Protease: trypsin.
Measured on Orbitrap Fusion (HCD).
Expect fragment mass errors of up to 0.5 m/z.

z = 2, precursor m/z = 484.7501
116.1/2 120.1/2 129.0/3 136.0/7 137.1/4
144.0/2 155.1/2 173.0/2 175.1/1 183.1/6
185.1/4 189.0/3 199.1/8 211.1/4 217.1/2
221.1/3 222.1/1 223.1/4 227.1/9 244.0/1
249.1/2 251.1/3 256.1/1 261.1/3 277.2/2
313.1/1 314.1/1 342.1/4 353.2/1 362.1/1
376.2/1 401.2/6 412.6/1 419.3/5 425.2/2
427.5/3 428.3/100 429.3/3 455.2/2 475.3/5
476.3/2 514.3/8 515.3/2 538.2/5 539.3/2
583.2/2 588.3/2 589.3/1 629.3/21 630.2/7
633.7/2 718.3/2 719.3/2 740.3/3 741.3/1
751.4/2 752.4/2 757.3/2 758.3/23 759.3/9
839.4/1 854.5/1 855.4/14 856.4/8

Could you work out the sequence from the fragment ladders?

With m/z 484.7501 and charge 2+, the precursor has a neutral mass of 967.486 Da.

y-ion series, C-terminus onward, starting at 19.018 (water plus a proton):
y ion 185.1: +166.1 = residues not identified by this step
y ion 401.2: +216.1 = a gap, perhaps D + T, or E + S
y ion 514.3: +113.1 = L/I
y ion 629.3: +115.0 = D
y ion 758.3: +129.0 = E
y ion 855.4: +97.1 = P
What remains between the final y ion and the whole peptide (MH+)? 113.1 = L/I

With a proton (1.007) as the starting point, the b ladder from the N-terminus reads:
b2 211.1: +210.1 = a gap, perhaps L/I + P
b4 455.2: +244.1 = a gap, perhaps D + E, or F + P, or L/I + M, or M(+15.99) + P

Sequence with mass gaps: LPEDL<gap 216.1><gap 166.1>. Read L as L or I.

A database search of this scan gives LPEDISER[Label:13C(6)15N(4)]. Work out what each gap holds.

216.1 Da is SE, whose residues add up to 216.075.
166.1 Da is R[Label:13C(6)15N(4)], whose residues add up to 166.109.
Peptide mass: 967.485 Da (calculated).

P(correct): 99%
Ions assigned: a2 at 183.1 | y1 at 185.1 | b2 at 211.1 | y3 at 401.2 | y7++ at 428.3 | b4 at 455.2 | y4 at 514.3 | y4 13C at 515.3 | y5 at 629.3 | y5 13C at 630.2 | y6-H2O at 740.3 | y6 at 758.3 | y6 13C at 759.3 | y7 at 855.4 | y7 13C at 856.4